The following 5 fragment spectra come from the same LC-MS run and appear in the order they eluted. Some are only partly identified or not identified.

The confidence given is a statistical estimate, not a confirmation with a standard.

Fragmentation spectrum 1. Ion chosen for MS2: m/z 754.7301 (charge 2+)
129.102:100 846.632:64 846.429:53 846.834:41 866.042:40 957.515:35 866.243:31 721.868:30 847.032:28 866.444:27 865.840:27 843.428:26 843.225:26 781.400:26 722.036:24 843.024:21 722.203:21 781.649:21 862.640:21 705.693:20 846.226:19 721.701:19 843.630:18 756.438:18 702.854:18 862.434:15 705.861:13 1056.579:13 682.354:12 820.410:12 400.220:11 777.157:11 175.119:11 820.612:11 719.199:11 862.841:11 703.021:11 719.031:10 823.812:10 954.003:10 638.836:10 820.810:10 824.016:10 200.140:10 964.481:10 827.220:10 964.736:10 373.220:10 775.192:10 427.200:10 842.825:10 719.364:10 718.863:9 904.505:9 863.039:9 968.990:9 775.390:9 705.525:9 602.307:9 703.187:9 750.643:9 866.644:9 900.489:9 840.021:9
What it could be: unknown

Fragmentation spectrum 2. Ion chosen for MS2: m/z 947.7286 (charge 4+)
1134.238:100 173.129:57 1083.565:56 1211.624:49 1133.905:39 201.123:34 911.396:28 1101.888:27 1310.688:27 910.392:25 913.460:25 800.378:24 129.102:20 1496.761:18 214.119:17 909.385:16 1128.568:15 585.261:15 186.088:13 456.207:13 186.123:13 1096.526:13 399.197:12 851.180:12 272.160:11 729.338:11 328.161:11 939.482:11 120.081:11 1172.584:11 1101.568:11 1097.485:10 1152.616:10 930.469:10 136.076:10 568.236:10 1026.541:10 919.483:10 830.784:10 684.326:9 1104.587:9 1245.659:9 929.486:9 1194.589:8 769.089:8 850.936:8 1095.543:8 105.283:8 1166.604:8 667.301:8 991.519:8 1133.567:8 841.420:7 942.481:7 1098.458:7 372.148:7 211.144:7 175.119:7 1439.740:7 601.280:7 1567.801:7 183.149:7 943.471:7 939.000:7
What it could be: not identified

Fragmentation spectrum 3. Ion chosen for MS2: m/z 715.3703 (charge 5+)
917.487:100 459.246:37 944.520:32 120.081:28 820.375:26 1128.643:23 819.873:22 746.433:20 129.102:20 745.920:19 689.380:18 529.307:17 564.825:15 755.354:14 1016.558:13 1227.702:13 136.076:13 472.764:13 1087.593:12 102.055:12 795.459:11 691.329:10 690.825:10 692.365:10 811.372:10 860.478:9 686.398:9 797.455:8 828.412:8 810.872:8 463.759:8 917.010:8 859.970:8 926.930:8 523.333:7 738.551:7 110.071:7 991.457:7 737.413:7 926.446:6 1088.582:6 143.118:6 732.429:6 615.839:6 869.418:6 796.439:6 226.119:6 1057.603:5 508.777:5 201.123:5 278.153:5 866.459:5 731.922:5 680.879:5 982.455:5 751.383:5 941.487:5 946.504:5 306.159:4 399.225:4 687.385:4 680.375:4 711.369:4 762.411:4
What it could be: unidentified
Part of the spectrum fits: TRLPLDTFIAVPQEAFGLR [z=3] - b7 797.455, y8 917.487, b8 944.520, y9 1016.558, b9 1057.603, y10 1087.593, b10 1128.643, b11 1227.702

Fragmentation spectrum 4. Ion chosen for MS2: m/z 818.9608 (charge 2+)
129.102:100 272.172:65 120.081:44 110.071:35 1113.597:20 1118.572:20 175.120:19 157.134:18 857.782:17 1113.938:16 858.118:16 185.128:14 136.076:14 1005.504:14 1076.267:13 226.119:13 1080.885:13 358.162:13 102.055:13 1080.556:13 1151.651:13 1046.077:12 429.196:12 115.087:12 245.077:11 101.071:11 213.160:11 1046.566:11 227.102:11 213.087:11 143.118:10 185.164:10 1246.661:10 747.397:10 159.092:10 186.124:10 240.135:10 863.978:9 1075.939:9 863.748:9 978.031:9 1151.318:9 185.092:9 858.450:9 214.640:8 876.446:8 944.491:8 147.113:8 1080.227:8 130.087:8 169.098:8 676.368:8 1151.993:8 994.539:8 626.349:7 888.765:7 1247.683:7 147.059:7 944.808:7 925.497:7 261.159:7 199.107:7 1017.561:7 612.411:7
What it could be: unknown

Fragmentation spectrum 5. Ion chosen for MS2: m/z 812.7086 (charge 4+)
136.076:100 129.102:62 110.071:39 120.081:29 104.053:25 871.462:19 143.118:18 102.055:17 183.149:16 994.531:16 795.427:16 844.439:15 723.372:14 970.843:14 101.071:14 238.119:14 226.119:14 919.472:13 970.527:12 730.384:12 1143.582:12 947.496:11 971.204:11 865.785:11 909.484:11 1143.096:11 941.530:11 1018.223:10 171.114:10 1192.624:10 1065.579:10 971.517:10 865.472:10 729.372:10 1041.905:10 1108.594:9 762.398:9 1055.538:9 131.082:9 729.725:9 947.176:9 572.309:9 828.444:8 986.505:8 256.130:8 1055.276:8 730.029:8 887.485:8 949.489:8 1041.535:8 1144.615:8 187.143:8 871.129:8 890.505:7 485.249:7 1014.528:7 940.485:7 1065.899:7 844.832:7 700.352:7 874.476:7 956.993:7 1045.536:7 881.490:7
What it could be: not identified

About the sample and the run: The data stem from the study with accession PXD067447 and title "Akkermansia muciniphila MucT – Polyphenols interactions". Species sampled: Akkermansia muciniphila ATCC BAA-835. Experimental condition: strain: MucT (ATCC BAA-835); material: cells; medium: basal medium; treatment: vehicle control; time: 12 h. Proteins were cut into peptides with trypsin. Setup: Orbitrap Exploris 480, HCD.